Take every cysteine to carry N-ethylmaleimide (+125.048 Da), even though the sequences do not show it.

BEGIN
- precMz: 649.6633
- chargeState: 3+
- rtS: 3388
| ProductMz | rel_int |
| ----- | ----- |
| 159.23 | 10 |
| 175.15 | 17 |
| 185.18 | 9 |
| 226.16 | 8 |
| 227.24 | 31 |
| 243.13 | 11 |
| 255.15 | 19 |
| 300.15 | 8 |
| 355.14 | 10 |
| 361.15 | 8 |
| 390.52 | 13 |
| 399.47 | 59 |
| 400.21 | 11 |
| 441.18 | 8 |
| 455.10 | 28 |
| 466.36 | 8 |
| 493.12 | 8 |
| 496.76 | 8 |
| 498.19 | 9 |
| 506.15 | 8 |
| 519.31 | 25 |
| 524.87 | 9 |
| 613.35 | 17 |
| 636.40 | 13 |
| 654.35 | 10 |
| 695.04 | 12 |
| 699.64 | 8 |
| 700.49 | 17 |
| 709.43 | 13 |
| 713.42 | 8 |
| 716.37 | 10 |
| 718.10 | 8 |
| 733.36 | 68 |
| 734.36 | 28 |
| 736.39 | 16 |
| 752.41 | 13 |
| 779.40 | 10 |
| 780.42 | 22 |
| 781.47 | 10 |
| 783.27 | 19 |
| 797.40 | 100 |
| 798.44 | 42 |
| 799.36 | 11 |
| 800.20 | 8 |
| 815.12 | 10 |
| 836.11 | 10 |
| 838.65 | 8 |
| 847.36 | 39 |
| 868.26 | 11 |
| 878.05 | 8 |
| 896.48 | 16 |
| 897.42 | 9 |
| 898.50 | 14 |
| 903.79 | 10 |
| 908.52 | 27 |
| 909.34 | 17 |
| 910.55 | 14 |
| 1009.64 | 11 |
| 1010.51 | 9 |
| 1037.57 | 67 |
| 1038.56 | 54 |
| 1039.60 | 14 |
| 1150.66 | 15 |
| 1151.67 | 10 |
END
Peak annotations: y1 175.15, y3 466.36, y4 613.35, y6 797.40, y6(2+) 399.47, y14(2+) 847.36, y15(2+) 903.79, b2 255.15, b6 709.43, b6(2+) 355.14, b8 908.52, b8(2+) 455.10, b9 1037.57, b9(2+) 519.31, b10 1150.66, y6-18 779.40, y14-17(2+) 838.65, b15-18(2+) 878.05, a2 227.24, b7 or y6-17 780.42, y6+i 798.44, b8+i 909.34, b9+i 1038.56, b10+i 1151.67
Best match: [Acetyl]-VLSRPNAQELPSM[Oxidation]YQR 80% or other 20%

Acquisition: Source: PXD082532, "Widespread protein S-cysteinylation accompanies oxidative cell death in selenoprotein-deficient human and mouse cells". Species in the dataset: Homo sapiens and Mus musculus. Sample details: extract: in-gel tryptic digest. Cleavage enzyme: trypsin. For these measurements the instrument was Orbitrap Fusion Lumos and fragmentation was done by HCD. MS2 resolution: low (0.5 m/z tolerance).